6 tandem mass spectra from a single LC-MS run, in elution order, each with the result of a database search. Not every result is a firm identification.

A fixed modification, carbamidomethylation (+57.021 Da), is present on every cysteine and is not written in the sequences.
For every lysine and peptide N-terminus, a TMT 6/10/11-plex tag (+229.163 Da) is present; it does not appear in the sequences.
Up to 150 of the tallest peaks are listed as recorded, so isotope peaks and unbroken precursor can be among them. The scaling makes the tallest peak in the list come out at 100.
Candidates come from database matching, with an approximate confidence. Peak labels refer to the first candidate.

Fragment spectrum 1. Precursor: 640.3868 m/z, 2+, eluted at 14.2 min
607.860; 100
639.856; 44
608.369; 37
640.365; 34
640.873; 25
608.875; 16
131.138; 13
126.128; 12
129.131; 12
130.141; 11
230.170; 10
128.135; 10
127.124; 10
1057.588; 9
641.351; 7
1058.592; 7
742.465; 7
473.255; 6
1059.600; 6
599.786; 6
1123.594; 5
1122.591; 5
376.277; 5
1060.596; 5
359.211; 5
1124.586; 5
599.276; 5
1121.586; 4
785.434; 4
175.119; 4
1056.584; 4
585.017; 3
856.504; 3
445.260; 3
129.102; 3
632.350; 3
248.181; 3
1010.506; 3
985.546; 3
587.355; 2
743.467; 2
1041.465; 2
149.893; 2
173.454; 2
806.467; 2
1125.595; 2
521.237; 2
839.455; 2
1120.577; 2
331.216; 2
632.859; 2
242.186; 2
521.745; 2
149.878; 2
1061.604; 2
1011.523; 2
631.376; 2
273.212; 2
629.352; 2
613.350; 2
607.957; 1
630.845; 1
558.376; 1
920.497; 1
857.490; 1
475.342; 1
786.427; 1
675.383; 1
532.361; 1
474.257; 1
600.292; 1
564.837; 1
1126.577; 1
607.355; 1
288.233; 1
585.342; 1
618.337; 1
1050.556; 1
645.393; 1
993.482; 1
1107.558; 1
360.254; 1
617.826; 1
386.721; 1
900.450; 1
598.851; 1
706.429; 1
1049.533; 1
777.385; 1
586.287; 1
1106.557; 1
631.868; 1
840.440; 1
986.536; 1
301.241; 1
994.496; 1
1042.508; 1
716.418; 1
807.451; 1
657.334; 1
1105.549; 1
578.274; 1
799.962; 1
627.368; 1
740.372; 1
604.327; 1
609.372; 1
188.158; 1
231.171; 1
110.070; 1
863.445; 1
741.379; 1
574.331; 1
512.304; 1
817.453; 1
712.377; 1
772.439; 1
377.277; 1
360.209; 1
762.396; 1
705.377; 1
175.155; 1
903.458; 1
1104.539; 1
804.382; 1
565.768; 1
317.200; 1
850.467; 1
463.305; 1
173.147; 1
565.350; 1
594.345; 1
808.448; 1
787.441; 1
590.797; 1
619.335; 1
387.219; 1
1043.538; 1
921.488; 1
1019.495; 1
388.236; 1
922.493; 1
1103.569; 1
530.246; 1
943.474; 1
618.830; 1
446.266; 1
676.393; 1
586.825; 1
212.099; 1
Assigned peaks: no assignments
Rank 1: no confident match
Measured neutral mass: 1278.759 Da

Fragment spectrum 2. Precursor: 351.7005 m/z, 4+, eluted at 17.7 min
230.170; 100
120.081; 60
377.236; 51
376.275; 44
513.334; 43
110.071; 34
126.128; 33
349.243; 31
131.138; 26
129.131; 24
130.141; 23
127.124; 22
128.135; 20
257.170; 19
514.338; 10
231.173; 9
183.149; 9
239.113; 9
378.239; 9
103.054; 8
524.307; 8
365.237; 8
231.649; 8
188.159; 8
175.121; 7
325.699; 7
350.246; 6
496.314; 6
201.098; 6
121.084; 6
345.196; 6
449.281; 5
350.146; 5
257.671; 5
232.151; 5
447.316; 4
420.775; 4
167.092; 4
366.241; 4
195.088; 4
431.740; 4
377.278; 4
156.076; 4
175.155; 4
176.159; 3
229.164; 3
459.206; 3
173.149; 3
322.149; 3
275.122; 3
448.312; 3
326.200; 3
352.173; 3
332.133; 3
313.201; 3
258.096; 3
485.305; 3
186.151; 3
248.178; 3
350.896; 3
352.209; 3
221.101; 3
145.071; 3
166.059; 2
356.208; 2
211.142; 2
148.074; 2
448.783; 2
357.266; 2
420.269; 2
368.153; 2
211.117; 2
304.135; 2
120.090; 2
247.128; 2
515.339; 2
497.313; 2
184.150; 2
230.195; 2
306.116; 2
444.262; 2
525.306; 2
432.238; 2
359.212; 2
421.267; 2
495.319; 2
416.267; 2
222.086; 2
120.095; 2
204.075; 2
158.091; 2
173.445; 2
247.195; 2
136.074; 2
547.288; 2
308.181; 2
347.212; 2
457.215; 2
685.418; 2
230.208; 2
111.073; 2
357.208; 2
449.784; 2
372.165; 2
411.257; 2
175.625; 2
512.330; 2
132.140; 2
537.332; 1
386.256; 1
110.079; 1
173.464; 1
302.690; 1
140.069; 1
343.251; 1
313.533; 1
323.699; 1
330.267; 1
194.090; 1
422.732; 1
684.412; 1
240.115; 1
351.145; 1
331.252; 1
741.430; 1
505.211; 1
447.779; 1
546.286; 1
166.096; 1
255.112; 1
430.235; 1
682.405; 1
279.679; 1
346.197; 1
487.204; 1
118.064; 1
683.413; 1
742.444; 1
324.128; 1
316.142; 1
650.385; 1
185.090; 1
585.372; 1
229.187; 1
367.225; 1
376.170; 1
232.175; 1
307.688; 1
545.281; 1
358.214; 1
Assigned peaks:
m/z 376.275: y1 +K
m/z 513.334: y2 +H
m/z 257.170: y2^2
m/z 650.385: y3 +H
m/z 325.699: y3^2
m/z 377.236: b1 +F
m/z 524.307: b2 +F
m/z 431.740: y5-H2O^2
m/z 349.243: a1
m/z 496.314: a2
m/z 211.117: int. TH-CO
m/z 221.101: int. TH-H2O
m/z 239.113: int. TH
m/z 247.128: int. HH-CO
m/z 275.122: int. HH
m/z 350.146: int. ETH-H2O
m/z 368.153: int. ETH
m/z 376.170: int. THH
m/z 505.211: int. ETHH
m/z 110.071: imm H
m/z 120.081: imm F
m/z 230.170: intact tag
m/z 126.128: tag reporter
m/z 127.124: tag reporter
m/z 128.135: tag reporter
m/z 129.131: tag reporter
m/z 130.141: tag reporter
m/z 131.138: tag reporter
m/z 111.073: imm H+i
m/z 121.084: imm F+i
m/z 132.140: tag reporter+i
m/z 231.173: intact tag+i
m/z 232.175: intact tag+2i
m/z 240.115: int. TH+i
m/z 257.671: y2^2+i
m/z 326.200: y3^2+i
m/z 350.246: a1+i
m/z 377.278: y1+i
m/z 378.239: b1+i
m/z 432.238: y5-H2O^2+i
m/z 497.313: a2+i
m/z 514.338: y2+i
m/z 515.339: y2+2i
m/z 525.306: b2+i
Rank 1: FFETHHK
Probability correct: 55%
Measured neutral mass: 1402.773 Da

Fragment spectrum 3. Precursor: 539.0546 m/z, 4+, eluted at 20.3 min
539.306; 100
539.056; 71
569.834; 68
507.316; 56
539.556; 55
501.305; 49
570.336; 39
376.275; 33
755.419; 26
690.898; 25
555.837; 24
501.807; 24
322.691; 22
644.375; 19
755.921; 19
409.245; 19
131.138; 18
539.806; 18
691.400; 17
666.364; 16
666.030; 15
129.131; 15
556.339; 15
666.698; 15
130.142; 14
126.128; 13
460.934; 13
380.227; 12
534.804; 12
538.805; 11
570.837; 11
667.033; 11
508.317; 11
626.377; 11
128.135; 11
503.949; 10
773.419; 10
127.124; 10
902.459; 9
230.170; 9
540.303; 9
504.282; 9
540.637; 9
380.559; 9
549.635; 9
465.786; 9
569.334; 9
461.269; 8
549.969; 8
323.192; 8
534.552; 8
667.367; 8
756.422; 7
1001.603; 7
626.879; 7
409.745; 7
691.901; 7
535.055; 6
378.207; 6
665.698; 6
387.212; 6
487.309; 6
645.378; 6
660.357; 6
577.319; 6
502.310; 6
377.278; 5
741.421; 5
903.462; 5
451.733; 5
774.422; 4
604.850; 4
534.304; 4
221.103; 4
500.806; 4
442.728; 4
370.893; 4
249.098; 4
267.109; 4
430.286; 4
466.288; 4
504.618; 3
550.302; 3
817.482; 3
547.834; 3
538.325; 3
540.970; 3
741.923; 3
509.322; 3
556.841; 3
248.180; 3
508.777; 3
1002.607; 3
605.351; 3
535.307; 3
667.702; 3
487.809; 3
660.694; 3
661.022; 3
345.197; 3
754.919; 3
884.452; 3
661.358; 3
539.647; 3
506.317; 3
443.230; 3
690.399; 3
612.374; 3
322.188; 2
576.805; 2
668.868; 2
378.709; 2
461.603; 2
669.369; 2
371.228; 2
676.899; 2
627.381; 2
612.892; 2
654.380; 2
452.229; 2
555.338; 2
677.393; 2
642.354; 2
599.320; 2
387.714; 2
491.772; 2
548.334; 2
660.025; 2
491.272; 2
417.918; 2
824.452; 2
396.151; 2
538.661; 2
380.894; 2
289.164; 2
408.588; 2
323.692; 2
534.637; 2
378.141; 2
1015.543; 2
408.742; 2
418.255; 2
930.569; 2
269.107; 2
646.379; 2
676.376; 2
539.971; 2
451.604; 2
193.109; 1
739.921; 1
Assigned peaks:
m/z 376.275: y1 +K
m/z 507.316: y2 +M
m/z 644.375: y3 +H
m/z 322.691: y3^2
m/z 773.419: y4 +E
m/z 387.212: y4^2
m/z 902.459: y5 +E
m/z 451.733: y5^2
m/z 1015.543: y6 +I
m/z 576.805: y7^2 +H
m/z 668.868: y9^2 +LA
m/z 345.197: b1 +D
m/z 817.482: b3 +KD
m/z 409.245: b3^2
m/z 930.569: b4 +L
m/z 465.786: b4^2
m/z 1001.603: b5 +A
m/z 501.305: b5^2
m/z 569.834: b6^2 +H
m/z 380.227: b6^3
m/z 626.377: b7^2 +I
m/z 417.918: b7^3
m/z 690.898: b8^2 +E
m/z 460.934: b8^3
m/z 755.419: b9^2 +E
m/z 503.949: b9^3
m/z 549.635: b10^3 +H
m/z 378.207: y4-H2O^2
m/z 884.452: y5-H2O
m/z 442.728: y5-H2O^2
m/z 660.357: y9-NH3^2
m/z 534.552: precursor-H2O^4
m/z 534.804: precursor-NH3^4
m/z 539.056: precursor^4
m/z 249.098: int. EH-H2O
m/z 267.109: int. EH
m/z 269.107: int. HM
m/z 322.188: int. LAH
m/z 378.141: int. EEH-H2O
m/z 396.151: int. EEH
m/z 230.170: intact tag
m/z 126.128: tag reporter
m/z 127.124: tag reporter
m/z 128.135: tag reporter
m/z 129.131: tag reporter
m/z 130.142: tag reporter
m/z 131.138: tag reporter
m/z 323.192: y3^2+i
m/z 323.692: y3^2+2i
m/z 377.278: y1+i
m/z 378.709: y4-H2O^2+i
m/z 380.559: b6^3+i
m/z 380.894: b6^3+2i
m/z 387.714: y4^2+i
m/z 409.745: b3^2+i
m/z 418.255: b7^3+i
m/z 443.230: y5-H2O^2+i
m/z 461.269: b8^3+i
m/z 461.603: b8^3+2i
m/z 466.288: b4^2+i
m/z 501.807: b5^2+i
m/z 502.310: b5^2+2i
m/z 504.282: b9^3+i
m/z 504.618: b9^3+2i
m/z 508.317: y2+i
m/z 509.322: y2+2i
m/z 535.055: precursor-NH3^4+i
m/z 535.307: precursor-NH3^4+2i
m/z 539.306: precursor^4+i
m/z 539.556: precursor^4+2i
m/z 539.806: precursor^4+3i
m/z 549.969: b10^3+i
m/z 550.302: b10^3+2i
m/z 570.336: b6^2+i
m/z 570.837: b6^2+2i
m/z 626.879: b7^2+i
m/z 627.381: b7^2+2i
m/z 645.378: y3+i
m/z 646.379: y3+2i
m/z 669.369: y9^2+i
m/z 691.400: b8^2+i
m/z 691.901: b8^2+2i
m/z 755.921: b9^2+i
m/z 756.422: b9^2+2i
m/z 774.422: y4+i
m/z 903.462: y5+i
m/z 1002.607: b5+i
Rank 1: DKDLAHIEEHMK
Probability correct: 99%
Modified residues: only the fixed ones
Precursor mass error: -1.2 ppm
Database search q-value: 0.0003
Measured neutral mass: 2152.189 Da

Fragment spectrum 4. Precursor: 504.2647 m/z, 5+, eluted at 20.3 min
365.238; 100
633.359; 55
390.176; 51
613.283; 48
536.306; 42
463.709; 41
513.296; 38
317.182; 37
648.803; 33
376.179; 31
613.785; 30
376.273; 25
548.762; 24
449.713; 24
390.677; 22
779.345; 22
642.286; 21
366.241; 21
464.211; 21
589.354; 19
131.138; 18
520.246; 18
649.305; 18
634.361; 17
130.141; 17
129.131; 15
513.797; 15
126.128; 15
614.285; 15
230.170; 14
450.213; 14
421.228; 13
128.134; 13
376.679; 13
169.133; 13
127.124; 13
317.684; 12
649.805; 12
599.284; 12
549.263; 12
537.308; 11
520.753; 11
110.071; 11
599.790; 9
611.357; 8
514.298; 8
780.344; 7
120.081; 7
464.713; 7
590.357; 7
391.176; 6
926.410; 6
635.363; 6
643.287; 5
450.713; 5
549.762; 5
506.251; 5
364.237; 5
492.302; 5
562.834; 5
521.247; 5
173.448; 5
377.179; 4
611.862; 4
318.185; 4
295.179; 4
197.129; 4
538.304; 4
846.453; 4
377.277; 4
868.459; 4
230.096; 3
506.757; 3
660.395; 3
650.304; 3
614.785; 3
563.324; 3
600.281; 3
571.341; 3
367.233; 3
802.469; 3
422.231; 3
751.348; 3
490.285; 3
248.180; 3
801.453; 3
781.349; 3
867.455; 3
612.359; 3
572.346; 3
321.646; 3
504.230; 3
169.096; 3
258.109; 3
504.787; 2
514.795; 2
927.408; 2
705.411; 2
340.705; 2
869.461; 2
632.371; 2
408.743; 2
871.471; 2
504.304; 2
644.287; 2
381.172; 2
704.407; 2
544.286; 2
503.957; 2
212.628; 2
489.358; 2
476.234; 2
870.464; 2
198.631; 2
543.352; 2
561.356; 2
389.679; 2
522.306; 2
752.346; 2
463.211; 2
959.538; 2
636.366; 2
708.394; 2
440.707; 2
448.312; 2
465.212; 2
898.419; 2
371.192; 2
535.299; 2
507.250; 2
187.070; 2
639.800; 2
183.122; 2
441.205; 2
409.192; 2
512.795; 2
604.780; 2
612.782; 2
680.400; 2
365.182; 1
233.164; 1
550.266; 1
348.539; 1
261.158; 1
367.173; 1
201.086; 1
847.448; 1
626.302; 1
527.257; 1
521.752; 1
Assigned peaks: no assignments
Rank 1: no confident match
Measured neutral mass: 2516.287 Da

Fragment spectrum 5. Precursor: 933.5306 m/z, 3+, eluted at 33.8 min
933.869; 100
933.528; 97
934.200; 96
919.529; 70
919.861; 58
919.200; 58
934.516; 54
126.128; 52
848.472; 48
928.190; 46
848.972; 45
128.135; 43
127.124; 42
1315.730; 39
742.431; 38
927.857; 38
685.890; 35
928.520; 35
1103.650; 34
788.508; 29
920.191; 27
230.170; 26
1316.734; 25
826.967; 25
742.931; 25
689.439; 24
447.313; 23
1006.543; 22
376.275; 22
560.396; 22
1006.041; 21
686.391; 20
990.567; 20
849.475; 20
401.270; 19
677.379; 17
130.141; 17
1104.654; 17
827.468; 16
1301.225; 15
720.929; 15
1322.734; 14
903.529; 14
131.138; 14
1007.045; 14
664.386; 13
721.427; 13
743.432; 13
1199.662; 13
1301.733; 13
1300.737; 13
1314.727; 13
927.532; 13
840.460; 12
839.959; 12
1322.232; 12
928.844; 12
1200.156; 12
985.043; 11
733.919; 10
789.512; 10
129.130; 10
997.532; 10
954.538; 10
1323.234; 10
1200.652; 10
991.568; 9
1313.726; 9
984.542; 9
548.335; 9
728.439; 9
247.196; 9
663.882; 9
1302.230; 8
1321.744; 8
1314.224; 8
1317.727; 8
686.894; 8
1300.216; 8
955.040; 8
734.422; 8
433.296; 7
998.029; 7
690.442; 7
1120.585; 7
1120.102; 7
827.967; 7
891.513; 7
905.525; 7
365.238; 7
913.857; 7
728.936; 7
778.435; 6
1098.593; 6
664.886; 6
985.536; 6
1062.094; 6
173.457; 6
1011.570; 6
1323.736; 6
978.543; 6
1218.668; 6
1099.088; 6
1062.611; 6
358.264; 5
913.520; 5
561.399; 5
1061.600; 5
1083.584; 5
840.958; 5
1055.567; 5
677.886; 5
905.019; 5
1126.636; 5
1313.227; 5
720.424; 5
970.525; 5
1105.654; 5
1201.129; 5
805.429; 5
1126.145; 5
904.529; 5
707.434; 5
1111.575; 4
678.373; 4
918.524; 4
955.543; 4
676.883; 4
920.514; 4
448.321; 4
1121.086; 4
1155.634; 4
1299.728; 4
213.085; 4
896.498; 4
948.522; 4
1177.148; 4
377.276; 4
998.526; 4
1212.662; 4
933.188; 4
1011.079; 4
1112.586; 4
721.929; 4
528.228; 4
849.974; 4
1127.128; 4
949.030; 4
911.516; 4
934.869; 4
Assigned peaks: no assignments
Rank 1: no confident match
Measured neutral mass: 2797.570 Da

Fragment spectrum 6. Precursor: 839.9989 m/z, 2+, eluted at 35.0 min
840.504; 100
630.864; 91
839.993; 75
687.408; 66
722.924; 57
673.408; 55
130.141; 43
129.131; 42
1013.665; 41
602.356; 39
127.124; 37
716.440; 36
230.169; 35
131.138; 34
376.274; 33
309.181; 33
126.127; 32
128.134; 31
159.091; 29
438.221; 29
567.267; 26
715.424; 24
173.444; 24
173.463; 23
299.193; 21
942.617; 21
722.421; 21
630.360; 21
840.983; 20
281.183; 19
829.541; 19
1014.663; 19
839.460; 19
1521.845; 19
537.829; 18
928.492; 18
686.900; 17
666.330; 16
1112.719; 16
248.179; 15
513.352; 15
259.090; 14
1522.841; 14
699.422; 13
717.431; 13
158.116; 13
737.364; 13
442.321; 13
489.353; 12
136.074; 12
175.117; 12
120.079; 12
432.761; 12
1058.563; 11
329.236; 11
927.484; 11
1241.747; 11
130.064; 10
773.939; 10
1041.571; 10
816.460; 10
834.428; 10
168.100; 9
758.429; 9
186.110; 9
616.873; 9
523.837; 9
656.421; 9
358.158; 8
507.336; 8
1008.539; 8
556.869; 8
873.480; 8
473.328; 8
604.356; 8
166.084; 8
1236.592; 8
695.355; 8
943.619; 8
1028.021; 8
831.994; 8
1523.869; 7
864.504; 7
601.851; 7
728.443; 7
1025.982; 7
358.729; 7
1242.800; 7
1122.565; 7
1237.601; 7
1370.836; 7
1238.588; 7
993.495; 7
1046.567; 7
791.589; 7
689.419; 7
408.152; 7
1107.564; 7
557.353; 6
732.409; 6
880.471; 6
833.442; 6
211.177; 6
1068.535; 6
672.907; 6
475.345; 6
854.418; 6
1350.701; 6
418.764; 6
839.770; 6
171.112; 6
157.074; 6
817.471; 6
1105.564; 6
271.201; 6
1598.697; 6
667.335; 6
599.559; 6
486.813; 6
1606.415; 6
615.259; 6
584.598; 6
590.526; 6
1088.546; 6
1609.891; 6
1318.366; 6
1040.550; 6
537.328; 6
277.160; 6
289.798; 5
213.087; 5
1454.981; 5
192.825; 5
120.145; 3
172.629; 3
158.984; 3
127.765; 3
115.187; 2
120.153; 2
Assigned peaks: no assignments
Rank 1: no peptide assigned
Measured neutral mass: 1677.983 Da

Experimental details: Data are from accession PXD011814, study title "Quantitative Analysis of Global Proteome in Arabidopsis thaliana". Sample origin: Arabidopsis thaliana. Conditions of this sample: material: seedling. Digestion: trypsin. MS2 spectra: HCD, acquired on Q Exactive.